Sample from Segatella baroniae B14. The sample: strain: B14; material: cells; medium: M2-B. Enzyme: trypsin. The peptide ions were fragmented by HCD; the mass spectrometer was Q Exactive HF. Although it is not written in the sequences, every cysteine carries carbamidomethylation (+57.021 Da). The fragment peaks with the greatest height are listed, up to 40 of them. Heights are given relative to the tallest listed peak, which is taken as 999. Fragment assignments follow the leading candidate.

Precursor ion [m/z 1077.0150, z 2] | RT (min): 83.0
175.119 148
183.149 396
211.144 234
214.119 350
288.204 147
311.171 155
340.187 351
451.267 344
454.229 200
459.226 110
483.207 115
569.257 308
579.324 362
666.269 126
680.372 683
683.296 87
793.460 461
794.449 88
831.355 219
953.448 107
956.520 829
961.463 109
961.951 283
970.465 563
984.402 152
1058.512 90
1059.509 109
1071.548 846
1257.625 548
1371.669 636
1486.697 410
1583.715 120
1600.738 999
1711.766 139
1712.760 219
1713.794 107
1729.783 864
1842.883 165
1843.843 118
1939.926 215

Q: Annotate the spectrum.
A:
- y1, 175.119
- PL-CO internal, 183.149
- PL internal, 211.144
- b2, 214.119
- y2, 288.204
- b3, 311.171
- PLE internal, 340.187
- y3, 451.267
- NPLE internal, 454.229
- PLEND internal, 569.257
- y4, 579.324
- y5, 680.372
- PLENDN internal, 683.296
- y6, 793.460
- y7, 956.520
- y15-H2O^2, 961.463
- y15-NH3^2, 961.951
- y15^2, 970.465
- y8, 1071.548
- y9, 1257.625
- y10, 1371.669
- y11, 1486.697
- y12-NH3, 1583.715
- y12, 1600.738
- y13-H2O, 1711.766
- y13-NH3, 1712.760
- y13, 1729.783
- y14, 1842.883
- y15, 1939.926

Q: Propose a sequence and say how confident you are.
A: VNPLENDNWDYLTQYIR (prob. 0.99)

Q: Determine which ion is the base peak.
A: The peak at m/z 1600.738 is y12: the last 12 residues (NDNWDYLTQYIR), charge 1+.